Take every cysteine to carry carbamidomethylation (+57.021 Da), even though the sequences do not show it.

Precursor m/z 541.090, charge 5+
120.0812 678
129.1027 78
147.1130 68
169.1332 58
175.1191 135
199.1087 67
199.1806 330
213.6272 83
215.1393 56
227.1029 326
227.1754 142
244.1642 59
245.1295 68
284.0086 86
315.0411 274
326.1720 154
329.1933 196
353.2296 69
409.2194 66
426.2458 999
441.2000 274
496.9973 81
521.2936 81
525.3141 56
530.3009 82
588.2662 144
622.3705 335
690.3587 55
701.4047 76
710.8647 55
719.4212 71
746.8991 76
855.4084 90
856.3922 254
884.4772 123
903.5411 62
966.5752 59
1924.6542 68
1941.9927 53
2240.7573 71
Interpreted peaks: y1 +R 175.1191; y3 +PG 329.1933; y4 +P 426.2458; y4++ 213.6272; y5 +V 525.3141; y6 +P 622.3705; b3 +VPR 353.2296; b7 719.4212; b9 +LA 903.5411; b14++ 690.3587; b15++ +L 746.8991; y4-NH3 409.2194; b7-H2O 701.4047; a2 169.1332; internal-PE-CO 199.1087; internal-TL 215.1393; internal-PE 227.1029; internal-FP 245.1295; internal-PEV 326.1720; internal-PEVD 441.2000; internal-PEVDF 588.2662; F immonium 120.0812
Putative peptide: VPRPPATLASSMGNLPEVDFPVPPGR 90%
Elemental formula: C121H193N33O35S | Monoisotopic mass: 2700.4058 Da | Explained intensity: 67% | Backbone bonds with an ion: 10 of 25 | Protein match: POC1 centriolar protein homolog A (POC1A, Q8NBT0) | Taxon: Homo sapiens | Neutral mass: 2700.414 Da | Order taken from the database: V1-R3, P4-T7, L8-A9, S10-N14, P16-F20, P24-G25

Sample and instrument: This sample is of Homo sapiens origin. Digestion of the proteins employed trypsin. MS2 fragmentation method: HCD.